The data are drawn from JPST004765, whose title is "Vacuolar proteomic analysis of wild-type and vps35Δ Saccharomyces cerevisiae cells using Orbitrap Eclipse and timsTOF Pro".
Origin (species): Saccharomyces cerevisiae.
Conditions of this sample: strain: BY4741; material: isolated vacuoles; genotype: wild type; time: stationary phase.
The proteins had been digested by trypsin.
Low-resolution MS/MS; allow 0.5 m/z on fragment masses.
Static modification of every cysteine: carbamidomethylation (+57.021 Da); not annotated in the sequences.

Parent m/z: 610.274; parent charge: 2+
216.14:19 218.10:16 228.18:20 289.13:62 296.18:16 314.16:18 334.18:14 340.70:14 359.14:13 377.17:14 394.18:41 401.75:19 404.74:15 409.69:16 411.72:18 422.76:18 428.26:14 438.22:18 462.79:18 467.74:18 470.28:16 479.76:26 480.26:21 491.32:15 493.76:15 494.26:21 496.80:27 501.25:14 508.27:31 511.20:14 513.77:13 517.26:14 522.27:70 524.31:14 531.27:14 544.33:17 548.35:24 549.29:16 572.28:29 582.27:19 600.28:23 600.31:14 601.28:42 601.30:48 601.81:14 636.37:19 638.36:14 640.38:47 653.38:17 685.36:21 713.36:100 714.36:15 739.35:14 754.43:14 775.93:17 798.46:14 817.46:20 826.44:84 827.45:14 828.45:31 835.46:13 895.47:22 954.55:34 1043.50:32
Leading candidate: DAFEHLLCGAS (confidence 99%)
Matched intensity: 36%; Cleavages seen: 6 of 10; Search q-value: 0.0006; Organism: Saccharomyces cerevisiae
Peak annotations: 713.36: b6, 826.44: b7, 522.27: b9++, 601.30: p-H2O++, 394.18: y4, 1043.50: b9, 572.28: a5, 600.28: b5, 582.27: b5-H2O, 216.14: y3-H2O, 714.36: b6 isotope, 739.35: y7-H2O, 827.45: b7 isotope, 334.18: b3, 517.26: y9++, 798.46: a7